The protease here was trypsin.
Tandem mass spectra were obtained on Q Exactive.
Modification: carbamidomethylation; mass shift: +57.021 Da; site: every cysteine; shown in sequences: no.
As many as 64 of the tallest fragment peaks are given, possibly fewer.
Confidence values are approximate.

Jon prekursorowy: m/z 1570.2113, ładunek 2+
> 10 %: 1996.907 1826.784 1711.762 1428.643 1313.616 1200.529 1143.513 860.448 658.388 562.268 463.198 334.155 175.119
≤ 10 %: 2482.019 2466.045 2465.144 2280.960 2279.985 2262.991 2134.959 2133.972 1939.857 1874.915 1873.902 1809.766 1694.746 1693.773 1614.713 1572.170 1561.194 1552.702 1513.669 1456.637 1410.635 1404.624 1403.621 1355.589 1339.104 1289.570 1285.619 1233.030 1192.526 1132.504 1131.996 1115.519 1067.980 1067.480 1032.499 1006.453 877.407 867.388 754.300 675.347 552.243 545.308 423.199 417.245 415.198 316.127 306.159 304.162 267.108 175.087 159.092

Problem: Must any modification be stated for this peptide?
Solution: No modifications to list.

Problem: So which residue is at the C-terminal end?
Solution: It is arginine (R).

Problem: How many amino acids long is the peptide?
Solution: Residues: 27.

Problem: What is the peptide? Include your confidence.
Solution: FWEVISDEHGIDPTGTYCGDSDLQLER
Confidence: near certain

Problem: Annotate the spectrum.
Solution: 159.092 is immonium W, 175.119 is y(1), 267.108 is internal-EH, 304.162 is y(2), 306.159 is a(2), 316.127 is internal-WE, 334.155 is b(2), 415.198 is internal-WEV, 417.245 is y(3), 423.199 is internal-HGID, 463.198 is b(3), 545.308 is y(4), 562.268 is b(4), 658.388 is y(5), 675.347 is b(5), 860.448 is y(7), 877.407 is b(7), 1006.453 is b(8), 1032.499 is y(9), 1067.480 is y(19)^2, 1067.980 is y(19)^2 13C, 1115.519 is a(9), 1131.996 is y(20)^2, 1132.504 is y(20)^2 13C, 1143.513 is b(9), 1192.526 is y(10), 1200.529 is b(10), 1233.030 is y(22)^2, 1285.619 is a(11), 1289.570 is y(23)^2, 1313.616 is b(11), 1339.104 is y(24)^2, 1355.589 is y(11), 1403.621 is y(25)^2, 1410.635 is b(12)-18, 1428.643 is b(12), 1456.637 is y(12), 1513.669 is y(13), 1561.194 is precursor-18^2, 1614.713 is y(14), 1694.746 is y(15)-17, 1711.762 is y(15), 1809.766 is y(16)-17, 1826.784 is y(16), 1939.857 is y(17), 1996.907 is y(18), 2262.991 is y(20), 2482.019 is b(22)

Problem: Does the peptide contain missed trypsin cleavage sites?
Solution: The peptide contains none.

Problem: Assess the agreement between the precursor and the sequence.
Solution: Since the calculated m/z is 1570.2011, the error works out to +6.5 ppm.

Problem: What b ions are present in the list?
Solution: b2, b3, b4, b5, b7, b8, b9, b10, b11, b12 and b22.

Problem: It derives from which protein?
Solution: Tubulin beta chain (A1YZ12), residues 5 to 31.